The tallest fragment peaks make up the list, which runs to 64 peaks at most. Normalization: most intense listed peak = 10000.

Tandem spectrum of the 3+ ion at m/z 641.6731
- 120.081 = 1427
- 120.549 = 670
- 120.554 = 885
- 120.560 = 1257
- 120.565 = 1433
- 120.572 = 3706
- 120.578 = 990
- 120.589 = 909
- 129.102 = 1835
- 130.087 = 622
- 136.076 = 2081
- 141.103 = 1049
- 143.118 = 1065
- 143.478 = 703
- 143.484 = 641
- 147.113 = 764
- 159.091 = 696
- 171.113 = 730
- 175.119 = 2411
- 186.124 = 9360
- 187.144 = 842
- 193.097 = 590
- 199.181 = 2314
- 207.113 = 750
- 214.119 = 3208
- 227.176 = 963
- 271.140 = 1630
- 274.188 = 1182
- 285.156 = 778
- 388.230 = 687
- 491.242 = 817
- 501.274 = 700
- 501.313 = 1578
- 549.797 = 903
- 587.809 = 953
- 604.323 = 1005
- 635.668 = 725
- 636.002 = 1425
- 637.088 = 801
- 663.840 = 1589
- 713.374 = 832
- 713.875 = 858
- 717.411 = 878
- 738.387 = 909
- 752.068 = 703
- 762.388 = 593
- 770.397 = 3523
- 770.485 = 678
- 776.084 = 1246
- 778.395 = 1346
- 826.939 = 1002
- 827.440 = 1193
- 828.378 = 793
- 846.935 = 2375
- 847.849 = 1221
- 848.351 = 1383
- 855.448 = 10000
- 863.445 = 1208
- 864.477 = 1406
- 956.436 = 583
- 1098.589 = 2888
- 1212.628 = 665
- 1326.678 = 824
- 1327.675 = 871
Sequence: (cam)-GVGLNVNNPHFLIMQGR, fair
What each peak is:
y1: 175.119
y4: 491.242
y5: 604.323
y6: 717.411
y7: 864.477
y8++: 501.274
y9: 1098.589
y9++: 549.797
y10: 1212.628
y11: 1326.678
y11++: 663.840
y12++: 713.374
y13++: 770.397
y14++: 826.939
y15++: 855.448
b2: 214.119
b3: 271.140
y15-NH3++: 846.935
a2: 186.124
precursor-H2O+++: 635.668
precursor-NH3+++: 636.002
int GL-CO: 143.118
int GL: 171.113
int LI-CO: 199.181
int LI: 227.176
int GLN: 285.156
F immonium: 120.081
y12++ M+1: 713.875
y14++ M+1: 827.440
y11 M+1: 1327.675

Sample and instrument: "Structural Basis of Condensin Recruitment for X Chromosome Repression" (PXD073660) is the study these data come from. This sample is of Caenorhabditis elegans origin. Digestion of the proteins employed trypsin. Note that the instrument was Orbitrap Ascend.